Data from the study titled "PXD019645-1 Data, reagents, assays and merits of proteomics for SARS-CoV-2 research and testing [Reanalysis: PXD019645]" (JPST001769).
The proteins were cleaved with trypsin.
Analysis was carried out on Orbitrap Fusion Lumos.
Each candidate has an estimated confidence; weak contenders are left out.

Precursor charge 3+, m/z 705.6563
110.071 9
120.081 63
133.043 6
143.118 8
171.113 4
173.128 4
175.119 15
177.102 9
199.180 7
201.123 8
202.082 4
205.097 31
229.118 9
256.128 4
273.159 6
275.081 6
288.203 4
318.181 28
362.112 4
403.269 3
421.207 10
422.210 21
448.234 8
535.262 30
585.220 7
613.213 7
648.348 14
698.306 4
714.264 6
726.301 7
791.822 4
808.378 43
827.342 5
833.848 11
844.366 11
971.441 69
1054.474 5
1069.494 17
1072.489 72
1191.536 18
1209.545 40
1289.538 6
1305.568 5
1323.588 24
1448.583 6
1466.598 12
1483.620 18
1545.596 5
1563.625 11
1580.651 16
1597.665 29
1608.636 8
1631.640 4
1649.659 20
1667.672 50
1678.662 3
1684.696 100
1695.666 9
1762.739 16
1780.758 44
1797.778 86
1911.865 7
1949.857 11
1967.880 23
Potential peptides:
* FGILSNC(+57.02)NHTYC(+57.02)LSC(+57.02)IR [almost certain]
Elemental formula: C89H139N27O27S3 | Theoretical neutral mass: 2113.9496 Da | Precursor mass error: -1.2 ppm | Intensity explained: 79% | Bond coverage: 16 of 16 | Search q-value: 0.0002 | Residues the ladder does not order: none
Marked peaks: 110.07: immonium H, 120.08: immonium F, 133.04: immonium C(cam), 143.12: int(GI-CO), 171.11: int(GI), 173.13: int(LS-CO), 175.12: y1, 177.10: a2, 201.12: int(LS), 202.08: int(SN), 205.10: b2, 275.08: int(NC(+57.02)), 288.20: y2, 318.18: b3, 362.11: int(SNC(+57.02)), 448.23: y3, 535.26: y4, 648.35: y5, 808.38: y6, 833.85: y13-H2O++, 971.44: y7, 1054.47: y8-H2O, 1072.49: y8, 1191.54: y9-H2O, 1209.55: y9, 1305.57: y10-H2O, 1323.59: y10, 1466.60: y11-NH3, 1483.62: y11, 1597.67: y12, 1667.67: y13-NH3, 1684.70: y13, 1780.76: y14-NH3, 1797.78: y14, 1949.86: y16-H2O, 1967.88: y16